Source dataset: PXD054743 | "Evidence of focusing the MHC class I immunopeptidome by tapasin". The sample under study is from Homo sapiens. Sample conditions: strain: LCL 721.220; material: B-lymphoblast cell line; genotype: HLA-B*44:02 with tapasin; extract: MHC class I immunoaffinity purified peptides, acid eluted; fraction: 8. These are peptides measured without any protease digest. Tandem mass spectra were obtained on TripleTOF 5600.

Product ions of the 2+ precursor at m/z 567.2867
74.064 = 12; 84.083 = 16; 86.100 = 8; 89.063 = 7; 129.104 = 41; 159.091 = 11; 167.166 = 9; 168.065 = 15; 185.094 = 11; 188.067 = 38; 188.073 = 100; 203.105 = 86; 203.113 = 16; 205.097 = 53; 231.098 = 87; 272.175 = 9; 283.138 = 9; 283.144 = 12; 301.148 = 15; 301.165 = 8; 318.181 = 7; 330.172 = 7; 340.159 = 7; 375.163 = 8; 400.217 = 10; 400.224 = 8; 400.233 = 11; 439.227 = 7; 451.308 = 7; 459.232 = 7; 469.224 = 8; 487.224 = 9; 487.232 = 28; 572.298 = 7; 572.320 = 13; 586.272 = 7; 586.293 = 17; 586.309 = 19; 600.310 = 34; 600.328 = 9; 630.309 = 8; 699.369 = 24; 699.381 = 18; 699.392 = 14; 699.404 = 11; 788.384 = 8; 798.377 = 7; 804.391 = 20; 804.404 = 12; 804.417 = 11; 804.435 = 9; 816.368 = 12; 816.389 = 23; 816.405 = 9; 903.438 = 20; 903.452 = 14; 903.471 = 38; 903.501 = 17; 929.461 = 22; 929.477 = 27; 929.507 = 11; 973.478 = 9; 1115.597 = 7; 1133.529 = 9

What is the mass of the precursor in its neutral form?
With 1.00728 as the proton mass, (m/z − 1.00728) × 2 = 1132.559 Da.

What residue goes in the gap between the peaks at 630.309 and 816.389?
The observed gap, 186.080, agrees with the residue mass of tryptophan (W), 186.079.

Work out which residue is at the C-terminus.
Tryptophan (W).

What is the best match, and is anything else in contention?
* TEVGDKWIW | 0.99

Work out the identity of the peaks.
b2 231.098
a2 203.105
y1 205.097
y7 903.471
internal-GDKW 487.232
b8 929.477
b7 816.389
internal-GDK 301.148
y6 804.404
imm. W 159.091
internal-VGDK 400.217
b6 630.309
b7-H2O 798.377
y2 318.181

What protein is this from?
NADH dehydrogenase [ubiquinone] 1 alpha subcomplex subunit 10, mitochondrial (NDUFA10, O95299), residues 345 to 353.